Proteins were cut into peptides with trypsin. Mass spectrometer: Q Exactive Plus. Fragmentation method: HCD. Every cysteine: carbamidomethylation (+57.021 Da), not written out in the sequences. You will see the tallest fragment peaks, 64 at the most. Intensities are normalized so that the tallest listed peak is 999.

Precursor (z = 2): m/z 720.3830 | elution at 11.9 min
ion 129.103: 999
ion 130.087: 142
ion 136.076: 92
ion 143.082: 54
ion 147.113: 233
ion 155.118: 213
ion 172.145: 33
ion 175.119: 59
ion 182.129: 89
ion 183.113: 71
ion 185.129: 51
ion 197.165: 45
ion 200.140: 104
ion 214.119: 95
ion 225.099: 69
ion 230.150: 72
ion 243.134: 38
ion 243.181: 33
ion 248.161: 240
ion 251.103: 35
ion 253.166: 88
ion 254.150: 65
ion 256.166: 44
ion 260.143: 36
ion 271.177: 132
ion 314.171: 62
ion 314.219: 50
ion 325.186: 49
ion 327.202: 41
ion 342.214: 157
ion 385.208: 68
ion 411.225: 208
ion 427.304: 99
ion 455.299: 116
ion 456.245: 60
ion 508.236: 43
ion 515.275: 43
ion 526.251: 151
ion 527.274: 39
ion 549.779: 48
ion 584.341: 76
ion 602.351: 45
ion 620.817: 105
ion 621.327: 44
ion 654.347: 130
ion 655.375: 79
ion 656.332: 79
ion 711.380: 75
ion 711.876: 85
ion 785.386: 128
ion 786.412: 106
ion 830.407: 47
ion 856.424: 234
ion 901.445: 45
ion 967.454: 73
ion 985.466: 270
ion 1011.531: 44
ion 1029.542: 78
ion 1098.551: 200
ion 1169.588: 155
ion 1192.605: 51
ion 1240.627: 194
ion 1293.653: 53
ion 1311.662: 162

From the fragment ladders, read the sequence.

The precursor's neutral mass is 1438.751 Da, given m/z 720.3830 and charge 2+.

y series, C-terminal end first, starting from the mass of water plus a proton (19.018):
y1 147.113: +128.095 = K
y2 248.161: +101.048 = T
y3 411.225: +163.064 = Y
y4 526.251: +115.026 = D
y5 654.347: +128.096 = K
y6 785.386: +131.039 = M
y7 856.424: +71.038 = A
y8 985.466: +129.042 = E
y9 1098.551: +113.085 = L/I
y10 1169.588: +71.037 = A
y11 1240.627: +71.039 = A
y12 1311.662: +71.035 = A
Difference between MH+ and the last y ion: 128.10 = K

b ladder (N-terminus first), start = proton (1.007):
b2 200.140: +199.133 = a mass that would fit A + K
b3 271.177: +71.037 = A
b4 342.214: +71.037 = A
b5 455.299: +113.085 = L/I
b6 584.341: +129.042 = E
b7 655.375: +71.034 = A
b8 786.412: +131.037 = M
b10 1029.542: +243.130 = a mass that would fit D + K, or R + S
b11 1192.605: +163.063 = Y
b12 1293.653: +101.048 = T
(MH+ - H2O) less the final b ion: 128.10 = K

Record: peptide KAAALEAMKDYTK, matched; mass 1438.749 Da, calculated. The ladders do not distinguish L from I.

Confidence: secure
Explained peaks:
| m/z | ion |
|---|---|
| 129.103 | y1-18 |
| 130.087 | y1-17 |
| 136.076 | imm Y |
| 143.082 | internal-AA |
| 147.113 | y1 |
| 172.145 | a2 |
| 182.129 | b2-18 |
| 183.113 | b2-17 |
| 185.129 | internal-AL |
| 200.140 | b2 |
| 214.119 | internal-AAA |
| 230.150 | y2-18 |
| 243.134 | internal-LE |
| 243.181 | a3 |
| 248.161 | y2 |
| 253.166 | b3-18 |
| 254.150 | b3-17 |
| 256.166 | internal-AAL |
| 260.143 | internal-MK |
| 271.177 | b3 |
| 314.171 | internal-ALE |
| 314.219 | a4 |
| 325.186 | b4-17 |
| 327.202 | internal-AAAL |
| 342.214 | b4 |
| 385.208 | internal-AALE |
| 411.225 | y3 |
| 427.304 | a5 |
| 455.299 | b5 |
| 508.236 | y4-18 |
| 515.275 | b10^2 |
| 526.251 | y4 |
| 549.779 | y9^2 |
| 584.341 | b6 |
| 620.817 | y11^2 |
| 654.347 | y5 |
| 655.375 | b7 |
| 656.332 | y12^2 |
| 711.380 | precursor-18^2 |
| 711.876 | precursor-17^2 |
| 785.386 | y6 |
| 786.412 | b8 |
| 856.424 | y7 |
| 967.454 | y8-18 |
| 985.466 | y8 |
| 1011.531 | b10-18 |
| 1029.542 | b10 |
| 1098.551 | y9 |
| 1169.588 | y10 |
| 1192.605 | b11 |
| 1240.627 | y11 |
| 1293.653 | b12 |
| 1311.662 | y12 |